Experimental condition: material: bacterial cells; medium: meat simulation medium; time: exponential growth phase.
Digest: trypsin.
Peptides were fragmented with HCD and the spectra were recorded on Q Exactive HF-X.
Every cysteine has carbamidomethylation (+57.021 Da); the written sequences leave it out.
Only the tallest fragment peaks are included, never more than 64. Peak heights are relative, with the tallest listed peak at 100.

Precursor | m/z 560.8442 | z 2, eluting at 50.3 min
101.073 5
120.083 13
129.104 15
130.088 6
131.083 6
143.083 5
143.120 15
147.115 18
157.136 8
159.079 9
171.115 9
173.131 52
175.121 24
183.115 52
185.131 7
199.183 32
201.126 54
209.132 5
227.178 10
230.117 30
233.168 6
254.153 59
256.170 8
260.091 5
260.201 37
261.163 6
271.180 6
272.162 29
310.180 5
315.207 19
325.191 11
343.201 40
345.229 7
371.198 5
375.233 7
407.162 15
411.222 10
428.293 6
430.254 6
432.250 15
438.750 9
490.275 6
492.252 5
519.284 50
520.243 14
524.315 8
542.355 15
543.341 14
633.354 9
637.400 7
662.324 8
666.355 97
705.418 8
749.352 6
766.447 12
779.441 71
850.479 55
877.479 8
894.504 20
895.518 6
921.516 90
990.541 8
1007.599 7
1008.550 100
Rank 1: ILQEILTYK (highly likely, 90%)
Elemental formula: C53H89N11O15
Calculated mass: 1119.6540 Da
Mass error: +17.7 ppm
Share of listed intensity explained: 12%
Cleavages seen: 7 of 8
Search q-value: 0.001
Stretches of unproven order: L6-T7
Peak labels:
- y1, 147.115
- y2, 310.180
- y4, 524.315
- y5, 637.400
- y6, 766.447
- y7, 894.504
- y8, 1007.599
- b2, 227.178
- y1-H2O, 129.104
- y1-NH3, 130.088
- y7-NH3, 877.479
- y7-H2O(2+), 438.750
- a2, 199.183
- Imm-Q, 101.073